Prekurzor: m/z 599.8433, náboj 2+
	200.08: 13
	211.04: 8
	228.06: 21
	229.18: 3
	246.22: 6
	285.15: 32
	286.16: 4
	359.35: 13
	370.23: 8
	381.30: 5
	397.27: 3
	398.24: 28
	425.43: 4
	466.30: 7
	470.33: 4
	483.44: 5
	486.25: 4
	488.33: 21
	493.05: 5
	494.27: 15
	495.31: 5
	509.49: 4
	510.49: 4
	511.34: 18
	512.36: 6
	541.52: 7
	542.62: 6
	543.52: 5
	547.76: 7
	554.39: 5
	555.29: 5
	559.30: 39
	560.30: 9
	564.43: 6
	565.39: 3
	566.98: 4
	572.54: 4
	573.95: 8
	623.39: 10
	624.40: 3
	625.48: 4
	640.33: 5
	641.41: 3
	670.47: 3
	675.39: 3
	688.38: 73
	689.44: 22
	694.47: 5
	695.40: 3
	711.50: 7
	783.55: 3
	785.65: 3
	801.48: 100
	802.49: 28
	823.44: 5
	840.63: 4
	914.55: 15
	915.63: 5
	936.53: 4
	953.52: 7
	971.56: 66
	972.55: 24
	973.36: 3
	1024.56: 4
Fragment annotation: y2 = 246.22 | y3 = 359.35 | y4 = 488.33 | y5 = 559.30 | y6 = 688.38 | y7 = 801.48 | y8 = 914.55 | y9 = 971.56 | y9++ = 486.25 | b2 = 228.06 | b3 = 285.15 | b4 = 398.24 | b5 = 511.34 | b6 = 640.33 | b7 = 711.50 | b10 = 1024.56 | y4-H2O = 470.33 | b2-NH3 = 211.04 | b4-NH3 = 381.30 | b5-NH3 = 494.27 | b6-NH3 = 623.39 | b7-NH3 = 694.47 | b8-NH3 = 823.44 | b9-NH3 = 936.53 | a2 = 200.08 | a4 = 370.23 | b5-NH3 13C = 495.31 | b5 13C = 512.36 | y5 13C = 560.30 | b6-NH3 13C = 624.40 | y6 13C = 689.44 | y7 13C = 802.49 | y8 13C = 915.63 | y9 13C = 972.55
Interpretation: NLGLLEAELAR (prob. 0.99)
Modified residues: none | Molecular formula: C52H91N15O17 | Calculated monoisotopic mass: 1197.6717 Da | Error: +0.3 ppm | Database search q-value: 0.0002 | Observed mass: 1197.672 Da

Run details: This one is from Trypanosoma cruzi Dm28c. The peptides come from proteins digested with trypsin. Instrument used: LTQ Orbitrap XL ETD. Low-resolution MS/MS; allow 0.5 m/z on fragment masses.